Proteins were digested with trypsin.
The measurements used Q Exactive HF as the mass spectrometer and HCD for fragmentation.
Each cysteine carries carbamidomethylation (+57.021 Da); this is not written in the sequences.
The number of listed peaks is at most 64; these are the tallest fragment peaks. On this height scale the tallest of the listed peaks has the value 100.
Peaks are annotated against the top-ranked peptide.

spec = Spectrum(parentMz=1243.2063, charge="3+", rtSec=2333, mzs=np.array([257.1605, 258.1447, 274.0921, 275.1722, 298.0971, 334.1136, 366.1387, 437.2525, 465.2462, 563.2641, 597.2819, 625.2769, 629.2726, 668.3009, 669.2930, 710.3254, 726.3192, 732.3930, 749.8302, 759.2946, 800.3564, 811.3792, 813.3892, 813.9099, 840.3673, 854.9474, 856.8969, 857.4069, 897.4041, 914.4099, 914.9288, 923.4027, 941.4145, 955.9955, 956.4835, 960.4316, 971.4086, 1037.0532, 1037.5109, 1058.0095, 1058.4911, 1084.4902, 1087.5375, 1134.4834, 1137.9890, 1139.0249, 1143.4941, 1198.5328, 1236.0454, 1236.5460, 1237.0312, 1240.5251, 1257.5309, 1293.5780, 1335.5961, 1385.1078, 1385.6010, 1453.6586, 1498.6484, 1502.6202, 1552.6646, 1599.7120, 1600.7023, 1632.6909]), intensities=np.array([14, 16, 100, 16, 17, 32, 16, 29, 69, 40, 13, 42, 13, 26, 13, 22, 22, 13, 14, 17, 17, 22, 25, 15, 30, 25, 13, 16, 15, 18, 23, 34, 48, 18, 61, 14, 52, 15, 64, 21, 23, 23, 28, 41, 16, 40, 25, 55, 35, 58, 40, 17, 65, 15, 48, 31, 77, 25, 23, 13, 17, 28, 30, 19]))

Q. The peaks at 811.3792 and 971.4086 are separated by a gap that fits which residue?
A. The distance between the peaks is 160.0294, which fits the residue mass of cysteine (C) with carbamidomethylation, 160.0306.

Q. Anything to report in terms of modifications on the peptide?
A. Yes, list oxidation on W9.

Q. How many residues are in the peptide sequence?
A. It has 30 residues.

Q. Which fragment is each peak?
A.
  1385.6010 y22-17^2
  465.2462 b4
  1257.5309 b10
  1236.5460 y20^2 iso1
  1198.5328 y9
  971.4086 y7
  941.4145 b8
  1335.5961 y10
  625.2769 b5
  563.2641 y4
  1236.0454 y20^2
  923.4027 b8-18
  1385.1078 y22-18^2
  1600.7023 y12 iso1
  840.3673 b7
  437.2525 a4
  1599.7120 y12
  668.3009 y10^2
  1453.6586 b12
  1143.4941 b9
  1498.6484 y11
  1084.4902 y8
  811.3792 y6
  726.3192 b6
  710.3254 y5
  914.4099 y14^2
  298.0971 int HC
  800.3564 y12^2
  275.1722 y2
  258.1447 y2-17
  1137.9890 y18^2
  749.8302 y11^2
  257.1605 y2-18
  597.2819 a5
  856.8969 y13^2
  629.2726 b10^2
  669.2930 b11-17^2

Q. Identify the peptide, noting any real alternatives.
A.
#1 DVLHCTNTW(ox)NPVCATDDITYHNICTFCQQK | 0.90